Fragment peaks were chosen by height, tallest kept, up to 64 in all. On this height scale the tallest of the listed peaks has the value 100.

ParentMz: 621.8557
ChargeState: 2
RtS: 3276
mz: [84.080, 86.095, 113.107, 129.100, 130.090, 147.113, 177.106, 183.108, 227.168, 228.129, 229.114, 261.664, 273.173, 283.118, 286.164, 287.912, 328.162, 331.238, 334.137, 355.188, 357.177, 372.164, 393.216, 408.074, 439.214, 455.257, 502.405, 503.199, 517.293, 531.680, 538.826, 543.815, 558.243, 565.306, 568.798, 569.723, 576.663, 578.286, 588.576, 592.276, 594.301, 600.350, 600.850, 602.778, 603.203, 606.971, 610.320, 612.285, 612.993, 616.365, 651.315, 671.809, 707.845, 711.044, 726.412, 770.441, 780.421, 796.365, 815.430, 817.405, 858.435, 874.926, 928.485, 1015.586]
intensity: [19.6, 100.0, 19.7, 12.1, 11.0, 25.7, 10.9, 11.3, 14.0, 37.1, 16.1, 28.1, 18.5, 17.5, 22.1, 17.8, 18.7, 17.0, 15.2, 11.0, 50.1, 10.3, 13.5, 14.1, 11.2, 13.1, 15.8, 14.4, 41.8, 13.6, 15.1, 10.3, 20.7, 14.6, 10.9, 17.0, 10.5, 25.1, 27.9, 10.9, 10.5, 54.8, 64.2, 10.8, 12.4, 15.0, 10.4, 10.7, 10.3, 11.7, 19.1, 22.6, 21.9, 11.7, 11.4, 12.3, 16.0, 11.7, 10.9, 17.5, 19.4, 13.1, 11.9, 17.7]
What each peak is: 147.113 y1 +K; 331.238 y3 +AL; 517.293 y5 +AD; 616.365 y6 +V; 1015.586 y9 +EVK[+43.0058]; 565.306 y10++ +N; 357.177 b3 +LNE; 726.412 b6 +VK[+43.0058]V; 770.441 y7-NH3; 439.214 b4-NH3; 610.320 b5-NH3; 780.421 b7-NH3; 84.080 K-NH3 immonium; 86.095 L/I immonium
ID: LNEVK[+43.0058]VADALK (90%)
Calculated monoisotopic mass: 1241.6980 Da | Mass error: -0.9 ppm | Explained intensity: 29% | Cleavages seen: 7 of 10 | Residues the ladder does not order: V4-K5, A7-D8, A9-L10

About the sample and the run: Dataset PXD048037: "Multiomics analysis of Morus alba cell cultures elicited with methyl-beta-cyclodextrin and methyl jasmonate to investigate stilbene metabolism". Species sampled: Morus alba. Conditions of this sample: material: suspension culture cells; extract: total protein, phenol extraction, tryptic digest. Digestion enzyme: trypsin. The instrument was 6550 iFunnel Q-TOF LC/MS, and the fragmentation method was CID.